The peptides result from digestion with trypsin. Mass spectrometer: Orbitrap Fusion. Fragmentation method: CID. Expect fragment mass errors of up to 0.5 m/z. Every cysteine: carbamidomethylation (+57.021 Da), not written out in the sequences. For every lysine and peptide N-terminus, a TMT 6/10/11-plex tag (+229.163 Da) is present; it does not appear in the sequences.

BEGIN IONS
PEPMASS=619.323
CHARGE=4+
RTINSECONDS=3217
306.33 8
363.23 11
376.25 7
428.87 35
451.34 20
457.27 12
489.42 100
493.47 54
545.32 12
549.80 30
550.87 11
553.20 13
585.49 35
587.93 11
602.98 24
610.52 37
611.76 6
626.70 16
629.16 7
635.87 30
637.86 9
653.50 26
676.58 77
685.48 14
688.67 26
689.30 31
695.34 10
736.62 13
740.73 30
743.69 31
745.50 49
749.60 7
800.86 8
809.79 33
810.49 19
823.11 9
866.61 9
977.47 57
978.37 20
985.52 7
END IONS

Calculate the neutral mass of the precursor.
Neutral mass = 4 × (m/z − 1.00728) = 2473.263 Da.

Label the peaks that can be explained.
ion	m/z
b2	457.27
y8^2	489.42
b7^2	493.47
y9^2	553.20
y10^2	602.98
b4	629.16
b10^2	635.87
y11^2	653.50
b11-H2O^2	676.58
b11^2	685.48
y12^2	689.30
y5	695.34
y13^2	745.50
b12^2	749.60
y14-H2O^2	800.86
y14^2	809.79
y6	823.11
y15^2	866.61
y8	977.47
y8 iso1	978.37
b7	985.52

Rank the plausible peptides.
LNATNIELATVQPGQNFHMF
Chance of being right: 99%
Next best: none found

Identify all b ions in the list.
b2, b4, b7, b10, b11 and b12.

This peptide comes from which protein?
Proteasome subunit alpha type-5 (PSMA5, P28066), residues 210 to 229.